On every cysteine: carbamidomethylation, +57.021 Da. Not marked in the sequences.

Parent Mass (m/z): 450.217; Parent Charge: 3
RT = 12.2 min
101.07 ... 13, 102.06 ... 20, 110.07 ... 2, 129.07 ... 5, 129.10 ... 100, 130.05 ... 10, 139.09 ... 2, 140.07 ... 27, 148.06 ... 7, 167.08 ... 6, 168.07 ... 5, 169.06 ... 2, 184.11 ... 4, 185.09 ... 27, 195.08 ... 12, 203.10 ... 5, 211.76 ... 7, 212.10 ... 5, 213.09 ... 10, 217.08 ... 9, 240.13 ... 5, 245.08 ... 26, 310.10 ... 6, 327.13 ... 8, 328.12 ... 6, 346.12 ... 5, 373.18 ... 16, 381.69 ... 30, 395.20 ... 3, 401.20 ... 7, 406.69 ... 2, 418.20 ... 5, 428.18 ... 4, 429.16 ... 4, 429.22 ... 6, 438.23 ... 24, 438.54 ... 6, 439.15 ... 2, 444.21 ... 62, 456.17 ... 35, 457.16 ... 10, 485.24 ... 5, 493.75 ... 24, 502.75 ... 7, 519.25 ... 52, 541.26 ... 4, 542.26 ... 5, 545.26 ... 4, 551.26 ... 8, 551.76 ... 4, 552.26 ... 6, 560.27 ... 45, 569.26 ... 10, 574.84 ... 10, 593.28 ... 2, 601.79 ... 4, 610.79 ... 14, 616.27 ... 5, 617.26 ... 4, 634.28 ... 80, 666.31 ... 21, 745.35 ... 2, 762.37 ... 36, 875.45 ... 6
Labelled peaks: a1 (101.07), Imm-E (102.06), y1-H2O (130.05), y1 (148.06), b2-H2O (212.10), b2-NH3 (213.09), internal TD (217.08), y2-NH3 (245.08), b3-H2O (327.13), b3-NH3 (328.12), internal TDE (346.12), y6-NH3++ (373.18), y6++ (381.69), b7-H2O++ (406.69), y3 (418.20), y7-H2O++ (429.22), y7++ (438.23), precursor-H2O+++ (444.21), b4-H2O (456.17), b4-NH3 (457.16), y8-H2O++ (493.75), y8++ (502.75), y4 (519.25), y9-H2O++ (551.26), y9-NH3++ (551.76), y9-NH3++ M+1 (552.26), y9++ (560.27), b5-H2O (569.26), y10-H2O++ (601.79), y10++ (610.79), y5-H2O (616.27), y5-NH3 (617.26), y5 (634.28), y6-NH3 (745.35), y6 (762.37), y7 (875.45)
Potential peptides:
1. QTDEIKDTRNE, almost certain, 99%
Mods: none; Molecular formula: C53H89N17O24; Species: Homo sapiens; Observed mass: 1347.629 Da

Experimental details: Sample from Homo sapiens. Sample details: material: breast milk. Fragmentation was done with HCD.